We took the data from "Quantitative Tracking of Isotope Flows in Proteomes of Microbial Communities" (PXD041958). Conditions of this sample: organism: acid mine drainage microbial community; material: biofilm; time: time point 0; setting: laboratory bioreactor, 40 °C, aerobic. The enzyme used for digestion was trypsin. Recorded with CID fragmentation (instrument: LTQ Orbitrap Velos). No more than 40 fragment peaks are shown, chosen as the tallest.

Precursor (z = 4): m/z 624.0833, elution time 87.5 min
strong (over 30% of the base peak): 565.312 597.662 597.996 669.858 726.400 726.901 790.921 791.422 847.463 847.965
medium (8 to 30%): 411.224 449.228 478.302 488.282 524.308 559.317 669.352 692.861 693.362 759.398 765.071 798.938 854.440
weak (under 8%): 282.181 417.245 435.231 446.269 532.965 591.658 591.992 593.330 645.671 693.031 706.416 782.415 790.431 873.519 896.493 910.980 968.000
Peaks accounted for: 417.245 [y3 +EIR], 488.282 [y4 +A], 559.317 [y5 +A], 798.938 [y14²⁺], 532.965 [y14³⁺], 765.071 [y20³⁺], 449.228 [b8²⁺], 854.440 [b15²⁺], 910.980 [b16²⁺ +L], 968.000 [b17²⁺ +N], 645.671 [b17³⁺], 669.352 [b18³⁺ +A], 693.031 [b19³⁺ +A], 790.431 [y14-NH3²⁺]
First choice: SLDSMHILPLDRVTELNAAEIR 90%
Precursor mass error: -0.6 ppm
Share of listed intensity explained: 15%
Bond coverage: 7 of 21